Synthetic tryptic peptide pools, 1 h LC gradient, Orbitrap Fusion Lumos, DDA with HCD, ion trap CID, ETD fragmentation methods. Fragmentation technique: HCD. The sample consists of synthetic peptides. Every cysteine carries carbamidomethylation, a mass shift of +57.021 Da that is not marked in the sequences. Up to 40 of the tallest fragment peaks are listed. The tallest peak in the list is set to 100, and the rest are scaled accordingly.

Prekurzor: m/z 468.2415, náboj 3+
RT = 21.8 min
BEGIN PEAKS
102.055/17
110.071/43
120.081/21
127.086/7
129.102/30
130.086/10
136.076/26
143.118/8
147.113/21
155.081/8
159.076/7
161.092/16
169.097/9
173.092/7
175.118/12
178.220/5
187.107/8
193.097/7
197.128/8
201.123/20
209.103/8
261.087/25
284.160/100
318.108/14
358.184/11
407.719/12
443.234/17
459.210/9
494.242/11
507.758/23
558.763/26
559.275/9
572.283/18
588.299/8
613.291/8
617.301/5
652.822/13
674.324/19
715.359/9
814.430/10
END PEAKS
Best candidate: AHQAHAVVAEEVAA 99%
Molecular formula: C60H95N19O20
Monoisotopic mass: 1401.7001 Da
Mass error: +1.8 ppm
Share of listed intensity explained: 29%
Bond coverage: 7 of 13
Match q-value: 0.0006
Neutral mass: 1401.703 Da
Order taken from the database: A1-H2, Q3-V7
Labelled peaks:
BEGIN PEAKS
102.055/17 (immonium E)
110.071/43 (immonium H)
120.081/21 (?)
127.086/7 (?)
129.102/30 (?)
130.086/10 (?)
136.076/26 (?)
143.118/8 (?)
147.113/21 (?)
155.081/8 (?)
159.076/7 (?)
161.092/16 (y2)
169.097/9 (?)
173.092/7 (?)
175.118/12 (?)
178.220/5 (?)
187.107/8 (?)
193.097/7 (?)
197.128/8 (?)
201.123/20 (?)
209.103/8 (b2)
261.087/25 (?)
284.160/100 (?)
318.108/14 (?)
358.184/11 (b7 2+)
407.719/12 (b8 2+)
443.234/17 (b9 2+)
459.210/9 (?)
494.242/11 (?)
507.758/23 (b10 2+)
558.763/26 (?)
559.275/9 (?)
572.283/18 (b11 2+)
588.299/8 (?)
613.291/8 (?)
617.301/5 (?)
652.822/13 (?)
674.324/19 (?)
715.359/9 (b7)
814.430/10 (b8)
END PEAKS